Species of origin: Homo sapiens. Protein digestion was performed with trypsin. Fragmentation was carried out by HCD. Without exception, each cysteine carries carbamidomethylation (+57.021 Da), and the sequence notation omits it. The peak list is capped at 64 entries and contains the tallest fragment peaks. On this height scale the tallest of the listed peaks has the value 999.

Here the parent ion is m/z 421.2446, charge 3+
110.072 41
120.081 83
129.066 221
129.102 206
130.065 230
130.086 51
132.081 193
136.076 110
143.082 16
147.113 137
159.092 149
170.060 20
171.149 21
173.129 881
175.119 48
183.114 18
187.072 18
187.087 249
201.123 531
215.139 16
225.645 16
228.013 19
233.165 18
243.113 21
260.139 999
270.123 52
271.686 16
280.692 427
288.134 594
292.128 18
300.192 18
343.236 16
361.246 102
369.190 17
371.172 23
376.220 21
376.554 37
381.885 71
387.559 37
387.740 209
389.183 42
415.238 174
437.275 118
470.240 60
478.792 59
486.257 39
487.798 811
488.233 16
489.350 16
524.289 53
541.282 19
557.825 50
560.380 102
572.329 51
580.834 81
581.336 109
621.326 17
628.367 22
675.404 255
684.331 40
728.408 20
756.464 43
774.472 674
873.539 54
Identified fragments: y1-H2O = 129.10 | y1-NH3 = 130.09 | y1 = 147.11 | imm. W = 159.09 | internal-TV-CO = 173.13 | internal-TV-H2O = 183.11 | internal-DA = 187.07 | internal-TV = 201.12 | internal-TL = 215.14 | a2 = 260.14 | b2-H2O = 270.12 | y5-H2O++ = 271.69 | y5++ = 280.69 | b2 = 288.13 | internal-TVV = 300.19 | y3-H2O = 343.24 | y3 = 361.25 | b3-H2O = 371.17 | y10+++ = 387.56 | y7++ = 387.74 | b3 = 389.18 | precursor-H2O+++ = 415.24 | y8++ = 437.28 | b4-H2O = 470.24 | y9-H2O++ = 478.79 | y9++ = 487.80 | y5 = 560.38 | y10-NH3++ = 572.33 | y10++ = 580.83 | y10++ 13C = 581.34 | y6 = 675.40 | b6-H2O = 684.33 | y7-H2O = 756.46 | y7 = 774.47 | y8 = 873.54
First choice: TWTVVDAKTLK [99%]
Elemental formula: C58H96N14O17; Intensity explained: 81%; Bond coverage: 8 of 10; Organism: Homo sapiens; Measured neutral mass: 1260.712 Da; Stretches of unproven order: A7-K8, T9-L10